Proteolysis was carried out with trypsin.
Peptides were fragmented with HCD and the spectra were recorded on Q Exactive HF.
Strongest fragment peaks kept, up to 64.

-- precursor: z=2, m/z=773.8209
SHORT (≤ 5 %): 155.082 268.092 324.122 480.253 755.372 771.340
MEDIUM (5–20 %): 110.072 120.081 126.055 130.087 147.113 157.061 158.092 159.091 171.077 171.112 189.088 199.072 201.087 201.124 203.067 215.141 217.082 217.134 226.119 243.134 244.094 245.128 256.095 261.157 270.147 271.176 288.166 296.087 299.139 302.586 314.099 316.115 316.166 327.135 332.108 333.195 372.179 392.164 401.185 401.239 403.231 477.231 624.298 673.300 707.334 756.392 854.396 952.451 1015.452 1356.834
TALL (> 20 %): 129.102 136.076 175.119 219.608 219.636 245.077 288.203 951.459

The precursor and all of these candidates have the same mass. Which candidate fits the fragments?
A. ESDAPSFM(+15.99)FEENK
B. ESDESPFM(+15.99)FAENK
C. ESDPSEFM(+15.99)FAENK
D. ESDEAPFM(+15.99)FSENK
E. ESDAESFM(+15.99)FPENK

D fits best. Matched ions (b and y): 4 for A, 4 for B, 4 for C, 8 for D and 5 for E.

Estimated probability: 99%
Identified fragments:
* 120.081 = imm. F
* 129.102 = y1-H2O
* 130.087 = y1-NH3
* 147.113 = y1
* 189.088 = a2
* 199.072 = b2-H2O
* 217.082 = b2
* 261.157 = y2
* 314.099 = b3-H2O
* 332.108 = b3
* 477.231 = y4
* 624.298 = y5
* 707.334 = y6-CH4SO
* 771.340 = y6
* 951.459 = y8-CH4SO
* 1015.452 = y8